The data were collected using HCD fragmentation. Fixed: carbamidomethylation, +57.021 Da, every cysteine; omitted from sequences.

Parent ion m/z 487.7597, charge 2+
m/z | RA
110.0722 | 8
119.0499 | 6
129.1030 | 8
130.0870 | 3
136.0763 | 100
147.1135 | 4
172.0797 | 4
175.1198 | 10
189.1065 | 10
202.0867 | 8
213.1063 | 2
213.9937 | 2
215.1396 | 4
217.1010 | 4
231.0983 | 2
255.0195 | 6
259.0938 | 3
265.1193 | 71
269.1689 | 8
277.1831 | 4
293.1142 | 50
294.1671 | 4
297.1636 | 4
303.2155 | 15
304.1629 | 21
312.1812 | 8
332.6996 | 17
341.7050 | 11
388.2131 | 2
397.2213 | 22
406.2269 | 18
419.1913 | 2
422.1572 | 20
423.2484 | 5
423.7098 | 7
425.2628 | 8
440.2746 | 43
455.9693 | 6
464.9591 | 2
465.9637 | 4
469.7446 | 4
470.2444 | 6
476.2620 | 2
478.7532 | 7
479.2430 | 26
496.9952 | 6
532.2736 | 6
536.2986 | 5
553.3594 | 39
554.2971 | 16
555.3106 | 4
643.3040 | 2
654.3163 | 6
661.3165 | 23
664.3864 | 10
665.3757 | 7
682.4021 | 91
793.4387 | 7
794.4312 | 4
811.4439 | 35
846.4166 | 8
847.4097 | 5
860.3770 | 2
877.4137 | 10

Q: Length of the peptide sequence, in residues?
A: Length: 7 residues.

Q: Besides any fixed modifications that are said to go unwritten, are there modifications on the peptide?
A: No modifications to list.

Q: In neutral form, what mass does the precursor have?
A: 973.505 Da, obtained as 2 × (m/z − 1.00728).

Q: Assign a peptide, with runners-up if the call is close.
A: YEEIHRK
Confidence in the match: confident
Alternatives: none close

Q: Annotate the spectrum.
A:
147.1135,y1 +K
303.2155,y2 +R
440.2746,y3 +H
553.3594,y4 +I
277.1831,y4++
682.4021,y5 +E
341.7050,y5++
811.4439,y6 +E
406.2269,y6++
293.1142,b2 +YE
422.1572,b3 +E
129.1030,y1-H2O
130.0870,y1-NH3
423.2484,y3-NH3
664.3864,y5-H2O
665.3757,y5-NH3
332.6996,y5-H2O++
793.4387,y6-H2O
397.2213,y6-H2O++
265.1193,a2
478.7532,p-H2O++
479.2430,p-NH3++
231.0983,internal-EE-CO
259.0938,internal-EE
294.1671,internal-HR
536.2986,internal-EIHR
110.0722,Imm-H
136.0763,Imm-Y

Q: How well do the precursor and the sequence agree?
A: Using the theoretical m/z of 487.7563, one obtains an error of +6.9 ppm.

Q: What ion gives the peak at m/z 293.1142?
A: m/z 293.1142 is due to b2, that is, the first 2 residues (YE), charge 1+.

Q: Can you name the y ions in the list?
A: y1, y2, y3, y4, y5 and y6.

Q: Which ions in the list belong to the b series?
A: b2 and b3.